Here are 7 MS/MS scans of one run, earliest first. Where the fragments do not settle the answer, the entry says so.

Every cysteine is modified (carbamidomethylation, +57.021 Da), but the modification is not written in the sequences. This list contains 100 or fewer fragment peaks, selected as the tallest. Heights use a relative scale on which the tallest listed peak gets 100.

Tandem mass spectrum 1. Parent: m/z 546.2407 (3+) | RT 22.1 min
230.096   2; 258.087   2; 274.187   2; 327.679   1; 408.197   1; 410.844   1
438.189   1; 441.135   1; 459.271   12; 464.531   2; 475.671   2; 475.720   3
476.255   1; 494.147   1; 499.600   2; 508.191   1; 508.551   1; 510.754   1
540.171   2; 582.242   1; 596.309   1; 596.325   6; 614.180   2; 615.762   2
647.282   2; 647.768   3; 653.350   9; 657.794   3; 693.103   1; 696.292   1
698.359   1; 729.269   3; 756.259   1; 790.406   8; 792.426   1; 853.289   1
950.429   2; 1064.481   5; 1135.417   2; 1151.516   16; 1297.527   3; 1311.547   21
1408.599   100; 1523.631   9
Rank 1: LDPCSNCHGHGQVR, very strong
Precursor mass error: +0.5 ppm | Species: Caulobacter vibrioides | Termini: one end was not made by the enzyme | Order not shown by the fragments: G11-Q12, V13-R14
Fragment assignments: y2 (274.187), y4 (459.271), y8^2 (475.720), y5 (596.325), y11-NH3^2 (647.768), y6 (653.350), y12-NH3^2 (696.292), PCSNCH internal (756.259), y7 (790.406), y8 (950.429), y9 (1064.481), y10 (1151.516), y11 (1311.547), y12 (1408.599), y13 (1523.631)

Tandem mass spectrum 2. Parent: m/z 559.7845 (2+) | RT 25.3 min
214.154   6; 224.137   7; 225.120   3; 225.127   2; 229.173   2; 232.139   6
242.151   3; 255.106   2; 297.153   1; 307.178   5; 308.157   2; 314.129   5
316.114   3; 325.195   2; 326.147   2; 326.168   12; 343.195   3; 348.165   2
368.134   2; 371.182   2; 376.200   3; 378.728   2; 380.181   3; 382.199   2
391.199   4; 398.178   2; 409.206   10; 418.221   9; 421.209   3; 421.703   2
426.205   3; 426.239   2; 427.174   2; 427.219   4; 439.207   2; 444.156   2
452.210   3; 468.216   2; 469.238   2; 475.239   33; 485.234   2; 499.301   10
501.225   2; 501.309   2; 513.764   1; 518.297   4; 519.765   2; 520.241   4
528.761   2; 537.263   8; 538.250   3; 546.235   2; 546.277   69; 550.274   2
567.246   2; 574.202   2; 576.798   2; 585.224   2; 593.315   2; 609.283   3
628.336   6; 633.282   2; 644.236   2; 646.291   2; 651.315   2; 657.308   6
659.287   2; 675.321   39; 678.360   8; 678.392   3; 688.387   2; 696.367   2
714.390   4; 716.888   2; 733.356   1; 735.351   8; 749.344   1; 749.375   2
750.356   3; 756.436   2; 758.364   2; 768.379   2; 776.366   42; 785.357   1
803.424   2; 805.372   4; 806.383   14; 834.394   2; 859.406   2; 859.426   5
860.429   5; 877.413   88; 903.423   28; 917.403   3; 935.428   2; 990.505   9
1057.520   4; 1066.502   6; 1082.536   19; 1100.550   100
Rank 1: QITTEAGWGR, very strong
Precursor mass error: +2.5 ppm | Species: Caulobacter vibrioides | Order not shown by the fragments: G9-R10
Fragment assignments: a2 (214.154), b2-H2O (224.137), b2-NH3 (225.120), y2 (232.139), b2 (242.151), b3-NH3 (326.168), b3 (343.195), y7-NH3^2 (380.181), y3 (418.221), b4-H2O (426.239), b4-NH3 (427.219), y8^2 (439.207), y4 (475.239), y5 (546.277), y6-H2O (657.308), y6 (675.321), y7-H2O (758.364), y7 (776.366), y8-H2O (859.406), y8 (877.413), y9 (990.505)

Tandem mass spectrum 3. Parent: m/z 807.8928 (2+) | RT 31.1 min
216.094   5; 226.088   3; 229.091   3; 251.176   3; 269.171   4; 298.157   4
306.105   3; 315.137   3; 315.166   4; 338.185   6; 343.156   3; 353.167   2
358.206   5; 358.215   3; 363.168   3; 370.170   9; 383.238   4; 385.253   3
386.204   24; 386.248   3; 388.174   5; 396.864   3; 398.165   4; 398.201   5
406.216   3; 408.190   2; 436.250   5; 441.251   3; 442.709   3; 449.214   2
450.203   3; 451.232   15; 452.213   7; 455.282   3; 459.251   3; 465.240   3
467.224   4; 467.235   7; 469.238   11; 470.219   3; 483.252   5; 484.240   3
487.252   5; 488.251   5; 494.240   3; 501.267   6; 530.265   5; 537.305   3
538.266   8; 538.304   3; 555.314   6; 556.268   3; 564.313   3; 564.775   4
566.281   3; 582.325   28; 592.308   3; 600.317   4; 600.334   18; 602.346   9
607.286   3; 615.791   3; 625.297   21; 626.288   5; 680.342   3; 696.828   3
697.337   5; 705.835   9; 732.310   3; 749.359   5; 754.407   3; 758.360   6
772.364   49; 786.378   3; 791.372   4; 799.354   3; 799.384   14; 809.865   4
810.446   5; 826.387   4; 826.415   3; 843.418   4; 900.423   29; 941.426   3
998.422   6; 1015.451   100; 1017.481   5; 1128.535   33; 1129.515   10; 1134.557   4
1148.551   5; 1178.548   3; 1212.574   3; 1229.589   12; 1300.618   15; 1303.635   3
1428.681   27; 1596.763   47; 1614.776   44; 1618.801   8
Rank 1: VSQATLN[+0.9840]QFSAEYR, very strong
Precursor mass error: +1.5 ppm | Species: Caulobacter vibrioides | Order not shown by the fragments: Y13-R14
Fragment assignments: b3 (315.166), y2 (338.185), QFS internal (363.168), b4 (386.204), y3-H2O (449.214), y3-NH3 (450.203), y3 (467.224), b5-H2O (469.238), b5-NH3 (470.219), b5 (487.252), y4 (538.266), y9^2 (564.775), b6-H2O (582.325), b6 (600.334), y5-H2O (607.286), y5 (625.297), y12-H2O^2 (705.835), y13-H2O^2 (749.359), y13^2 (758.360), y6 (772.364), precursor-NH3^2 (799.384), b8-NH3 (826.387), b8 (843.418), y7 (900.423), y8-NH3 (998.422), y8 (1015.451), y9 (1128.535), b11 (1148.551), y10-NH3 (1212.574), y10 (1229.589), y11 (1300.618), y12 (1428.681), precursor (1614.776)

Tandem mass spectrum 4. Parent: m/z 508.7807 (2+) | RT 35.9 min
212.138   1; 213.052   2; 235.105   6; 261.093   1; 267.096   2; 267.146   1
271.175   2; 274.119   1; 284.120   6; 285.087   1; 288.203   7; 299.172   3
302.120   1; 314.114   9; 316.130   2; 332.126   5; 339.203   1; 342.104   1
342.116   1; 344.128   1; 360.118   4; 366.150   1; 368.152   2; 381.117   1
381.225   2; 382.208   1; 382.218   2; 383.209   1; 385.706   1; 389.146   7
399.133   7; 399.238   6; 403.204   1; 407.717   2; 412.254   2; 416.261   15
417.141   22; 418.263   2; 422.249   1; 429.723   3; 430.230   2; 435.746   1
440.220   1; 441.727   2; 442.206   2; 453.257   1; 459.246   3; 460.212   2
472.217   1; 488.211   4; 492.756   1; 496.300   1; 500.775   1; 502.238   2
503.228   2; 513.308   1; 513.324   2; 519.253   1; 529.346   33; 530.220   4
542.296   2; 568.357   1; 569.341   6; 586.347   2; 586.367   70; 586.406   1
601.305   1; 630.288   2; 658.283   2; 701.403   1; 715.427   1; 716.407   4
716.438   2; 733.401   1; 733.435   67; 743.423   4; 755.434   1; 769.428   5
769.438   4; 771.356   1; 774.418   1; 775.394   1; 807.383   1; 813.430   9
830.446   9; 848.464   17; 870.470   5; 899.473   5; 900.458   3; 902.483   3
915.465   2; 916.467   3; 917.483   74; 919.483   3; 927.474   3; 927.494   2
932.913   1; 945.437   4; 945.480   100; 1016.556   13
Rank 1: VS[-18.0106]DFGLQLR, moderate / VSD[-18.0106]FGLQLR, very weak
The peaks do not settle the modification site.
Species: Caulobacter vibrioides
Fragment assignments, assuming the first: y2-NH3 (271.175), b3 (284.120), y2 (288.203), GLQ internal (299.172), S[-18.0106]DF-H2O internal (314.114), S[-18.0106]DF internal (332.126), S[-18.0106]DFG internal (389.146), y3-NH3 (399.238), GLQL internal (412.254), y3 (416.261), y8^2 (459.246), b5 (488.211), y4 (529.346), y5-NH3 (569.341), y5 (586.367), b6 (601.305), y6-NH3 (716.407), y6 (733.435), y7-H2O (830.446), y7 (848.464), y8-H2O (899.473), y8-NH3 (900.458), y8 (917.483), precursor (1016.556)

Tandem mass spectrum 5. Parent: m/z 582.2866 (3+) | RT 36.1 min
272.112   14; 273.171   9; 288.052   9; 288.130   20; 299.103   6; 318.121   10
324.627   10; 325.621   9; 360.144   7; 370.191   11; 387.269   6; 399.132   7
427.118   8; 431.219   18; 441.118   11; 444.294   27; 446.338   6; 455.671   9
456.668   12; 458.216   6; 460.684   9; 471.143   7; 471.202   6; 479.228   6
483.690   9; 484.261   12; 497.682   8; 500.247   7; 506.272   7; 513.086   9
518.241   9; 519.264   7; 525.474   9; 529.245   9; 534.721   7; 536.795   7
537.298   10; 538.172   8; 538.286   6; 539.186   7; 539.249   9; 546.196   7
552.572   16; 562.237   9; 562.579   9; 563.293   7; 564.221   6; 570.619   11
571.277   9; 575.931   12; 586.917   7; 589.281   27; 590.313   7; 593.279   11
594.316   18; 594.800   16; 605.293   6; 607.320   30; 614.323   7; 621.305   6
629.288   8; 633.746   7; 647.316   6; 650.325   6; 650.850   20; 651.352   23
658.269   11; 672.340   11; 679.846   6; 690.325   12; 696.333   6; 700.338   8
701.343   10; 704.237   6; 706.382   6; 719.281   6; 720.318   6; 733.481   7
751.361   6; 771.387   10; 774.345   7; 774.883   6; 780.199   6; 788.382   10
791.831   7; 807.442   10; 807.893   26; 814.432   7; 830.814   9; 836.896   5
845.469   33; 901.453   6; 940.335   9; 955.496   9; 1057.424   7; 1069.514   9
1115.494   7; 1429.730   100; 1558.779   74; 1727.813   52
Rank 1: WEELDLDREN[+0.9840]GVIR, strong
Precursor mass error: -2.8 ppm | Species: Caulobacter vibrioides | Order not shown by the fragments: L6-R8, E9-N10, V12-R14
Fragment assignments: a2 (288.130), y3 (387.269), y4 (444.294), DLDR internal (500.247), b8^2 (529.245), y9^2 (536.795), y10^2 (594.316), y11^2 (650.850), y11^2 isotope (651.352), b12-H2O^2 (720.318), y13-NH3^2 (771.387), y12 (1429.730), y13 (1558.779)

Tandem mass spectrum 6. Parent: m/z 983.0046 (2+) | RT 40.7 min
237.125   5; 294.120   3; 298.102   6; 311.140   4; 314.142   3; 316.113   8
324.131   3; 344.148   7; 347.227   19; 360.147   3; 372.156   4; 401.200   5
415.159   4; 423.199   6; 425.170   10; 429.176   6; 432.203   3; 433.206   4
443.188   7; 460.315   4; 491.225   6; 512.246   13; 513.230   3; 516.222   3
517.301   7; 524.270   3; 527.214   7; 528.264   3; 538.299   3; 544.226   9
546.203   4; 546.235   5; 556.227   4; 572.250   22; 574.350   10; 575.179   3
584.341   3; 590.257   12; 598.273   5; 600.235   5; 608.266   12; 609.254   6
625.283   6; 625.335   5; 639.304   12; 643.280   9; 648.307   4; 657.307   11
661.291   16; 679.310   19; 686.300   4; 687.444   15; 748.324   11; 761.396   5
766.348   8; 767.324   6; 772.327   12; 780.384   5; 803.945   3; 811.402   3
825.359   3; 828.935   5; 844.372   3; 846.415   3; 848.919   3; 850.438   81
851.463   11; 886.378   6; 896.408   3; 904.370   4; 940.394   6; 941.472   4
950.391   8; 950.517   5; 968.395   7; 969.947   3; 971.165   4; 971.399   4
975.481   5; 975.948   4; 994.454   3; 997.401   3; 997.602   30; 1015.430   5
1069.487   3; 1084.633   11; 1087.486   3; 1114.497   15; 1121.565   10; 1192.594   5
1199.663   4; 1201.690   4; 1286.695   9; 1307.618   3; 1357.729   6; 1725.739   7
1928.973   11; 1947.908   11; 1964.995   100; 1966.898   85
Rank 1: GGSASTFASN[+0.9840]SPGGVINLISK, moderate / GGSASTFASN[+0.9840]SPGGVINLLSK, very weak
I/L variants: identical fragment masses.
Fragment assignments, assuming the first: y3 (347.227), b5 (360.147), b6-H2O (443.188), y4 (460.315), PGGVIN internal (538.299), y5 (574.350), b7-H2O (590.257), b7 (608.266), b8-H2O (661.291), b8 (679.310), y6 (687.444), b9-H2O (748.324), b9 (766.348), a11 (940.394), b11-H2O (950.391), b11 (968.395), y10 (997.602), y11 (1084.633), y12 (1199.663), y13 (1286.695), y14 (1357.729), precursor (1964.995)

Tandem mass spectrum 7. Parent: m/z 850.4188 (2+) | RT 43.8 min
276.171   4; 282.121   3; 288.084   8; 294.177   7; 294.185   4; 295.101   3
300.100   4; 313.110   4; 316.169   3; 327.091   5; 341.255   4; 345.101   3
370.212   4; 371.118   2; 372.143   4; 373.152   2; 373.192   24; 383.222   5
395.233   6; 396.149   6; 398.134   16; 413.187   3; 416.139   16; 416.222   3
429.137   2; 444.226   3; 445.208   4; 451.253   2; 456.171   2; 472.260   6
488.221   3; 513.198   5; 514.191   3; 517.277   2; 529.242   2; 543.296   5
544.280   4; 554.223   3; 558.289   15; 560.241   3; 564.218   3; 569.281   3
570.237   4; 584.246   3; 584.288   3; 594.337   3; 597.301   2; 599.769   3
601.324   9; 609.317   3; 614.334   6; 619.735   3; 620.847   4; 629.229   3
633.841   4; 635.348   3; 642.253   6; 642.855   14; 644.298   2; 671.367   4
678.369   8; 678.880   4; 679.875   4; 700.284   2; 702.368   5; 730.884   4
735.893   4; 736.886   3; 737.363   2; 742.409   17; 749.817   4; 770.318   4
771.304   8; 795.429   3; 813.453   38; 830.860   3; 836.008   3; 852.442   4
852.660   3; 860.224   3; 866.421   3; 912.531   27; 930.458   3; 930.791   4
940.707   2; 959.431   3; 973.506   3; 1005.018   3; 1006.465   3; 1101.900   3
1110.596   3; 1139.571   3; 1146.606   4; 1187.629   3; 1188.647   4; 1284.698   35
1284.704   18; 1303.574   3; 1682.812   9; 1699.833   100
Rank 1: GN[+0.9840]GDAPFQVAAIYTFK, strong
Precursor mass error: -1.3 ppm | Species: Caulobacter vibrioides | Order not shown by the fragments: G1-G3, F7-Q8, F15-K16
Fragment assignments: y2-H2O (276.171), N[+0.9840]GD internal (288.084), y2 (294.185), b4-H2O (327.091), b4 (345.101), y3 (395.233), b5-H2O (398.134), b5 (416.139), APFQ internal (444.226), b6 (513.198), PFQVA internal (543.296), y4 (558.289), y10^2 (594.337), PFQVAA internal (614.334), y11-H2O^2 (633.841), b7-H2O (642.253), y11^2 (642.855), y5 (671.367), y12^2 (678.369), y13^2 (735.893), y6 (742.409), b8-H2O (770.318), b8-NH3 (771.304), y7-H2O (795.429), y7 (813.453), y8 (912.531), y10 (1187.629), y11 (1284.698), precursor (1699.833)

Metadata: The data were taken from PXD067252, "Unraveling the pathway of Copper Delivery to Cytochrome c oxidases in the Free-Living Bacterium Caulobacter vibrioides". The sample was prepared from Caulobacter vibrioides NA1000. The enzyme used for digestion was trypsin. Instrument for these spectra: timsTOF Pro.